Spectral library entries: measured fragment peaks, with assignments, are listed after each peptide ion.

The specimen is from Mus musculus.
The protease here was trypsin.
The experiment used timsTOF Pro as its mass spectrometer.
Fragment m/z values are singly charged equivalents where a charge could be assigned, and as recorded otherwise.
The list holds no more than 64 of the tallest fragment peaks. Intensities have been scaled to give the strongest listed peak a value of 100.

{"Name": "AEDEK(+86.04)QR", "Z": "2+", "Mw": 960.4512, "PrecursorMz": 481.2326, "peakList": [[201.084, 3, "b2+"], [245.078, 2, "int. ED"], [269.041, 1], [303.179, 4, "y2+"], [305.135, 1], [308.160, 2], [316.109, 4, "b3+"], [318.113, 1], [326.175, 1], [337.160, 1], [372.180, 2], [384.683, 1], [394.665, 1], [417.159, 2], [419.190, 2], [436.704, 3, "y6-H2O++"], [445.716, 3, "y6++"], [454.212, 4], [463.213, 3], [517.308, 15, "y3+"], [553.310, 2], [560.306, 3], [587.256, 1], [596.245, 1], [600.348, 2], [604.309, 1], [628.886, 2], [631.289, 3, "a5+"], [642.269, 1, "b5-NH3+"], [646.352, 19, "y4+"], [657.323, 2], [659.164, 1], [659.280, 4, "b5+"], [701.383, 1], [703.326, 1], [743.365, 3, "y5-H2O+"], [745.369, 1], [761.376, 100, "y5+"], [786.264, 1], [787.336, 2, "b6+"], [855.398, 2], [873.378, 1, "y6-NH3+"], [890.417, 11, "y6+"], [900.401, 3], [903.428, 1], [916.434, 3], [926.425, 7], [943.439, 17], [961.457, 82, "parent+"], [1666.745, 1]]}
Confidence: 90%